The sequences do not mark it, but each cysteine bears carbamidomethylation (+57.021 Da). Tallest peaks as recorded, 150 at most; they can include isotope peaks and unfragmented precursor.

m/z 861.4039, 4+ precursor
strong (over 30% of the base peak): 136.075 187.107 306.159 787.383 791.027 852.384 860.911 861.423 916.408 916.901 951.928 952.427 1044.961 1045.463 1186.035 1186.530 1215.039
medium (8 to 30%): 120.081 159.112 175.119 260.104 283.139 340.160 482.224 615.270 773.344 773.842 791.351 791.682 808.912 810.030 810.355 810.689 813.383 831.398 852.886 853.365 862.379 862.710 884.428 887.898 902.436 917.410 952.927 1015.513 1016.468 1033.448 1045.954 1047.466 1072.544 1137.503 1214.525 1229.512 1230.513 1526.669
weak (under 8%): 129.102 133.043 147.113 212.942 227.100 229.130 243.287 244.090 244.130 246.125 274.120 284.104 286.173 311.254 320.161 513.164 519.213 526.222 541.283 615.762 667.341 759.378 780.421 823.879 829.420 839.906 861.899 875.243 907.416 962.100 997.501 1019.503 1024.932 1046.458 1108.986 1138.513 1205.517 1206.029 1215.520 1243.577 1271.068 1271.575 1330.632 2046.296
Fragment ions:
133.04,immonium C(cam)
159.11,a(2)
175.12,y(1)
187.11,b(2)
246.13,int(CL-CO)
260.10,int(VC)
274.12,int(CL)
283.14,int(PGQ)
286.17,b(3)
306.16,y(2)
340.16,int(GPGQ)
541.28,b(5)-H2O
773.34,y(14) 2+
773.84,y(14) 2+ isotope
791.03,y(24) 3+
810.03,y(25) 3+
813.38,b(9)-H2O
823.88,y(15) 2+
831.40,b(9)
852.38,y(16) 2+
852.89,y(16) 2+ isotope
884.43,b(10)-H2O
887.90,y(17) 2+
902.44,b(10)
907.42,y(18)-H2O 2+
916.41,y(18) 2+
916.90,y(18) 2+ isotope
917.41,y(18) 2+ 2nd isotope
951.93,y(19) 2+
952.43,y(19) 2+ isotope
952.93,y(19) 2+ 2nd isotope
962.10,y(31) 3+
997.50,b(11)-H2O
1015.51,b(11)
1044.96,y(21) 2+
1045.46,y(21) 2+ isotope
1072.54,b(12)
1108.99,y(22) 2+
1137.50,y(23) 2+
1186.04,y(24) 2+
1186.53,y(24) 2+ isotope
1205.52,y(25)-H2O 2+
1206.03,y(25)-H2O 2+ isotope
1214.53,y(25) 2+
1271.07,y(26) 2+
1271.58,y(26) 2+ isotope
Suggested sequence: SVVCLGSGAALGPGQGEAGAGTGQSCPTGSRPPDMR 99%
PTMs: only the fixed ones | Precursor mass error: +1.2 ppm | Cleavages seen: 18 of 35 | Protein: ADAMTS-like protein 4 (ADAMTSL4, Q6UY14) | Species: Homo sapiens | Measured neutral mass: 3441.586 Da | Order not shown by the fragments: S1-V2, C4-L5, G6-A9, G16-E17, G23-D34

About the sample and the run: The sample comes from Homo sapiens. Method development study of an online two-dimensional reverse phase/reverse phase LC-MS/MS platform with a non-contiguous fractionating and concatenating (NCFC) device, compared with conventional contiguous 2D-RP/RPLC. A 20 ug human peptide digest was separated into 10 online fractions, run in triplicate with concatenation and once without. Sample details: fraction: 06. The digest was prepared with trypsin. Which fragmentation method? HCD.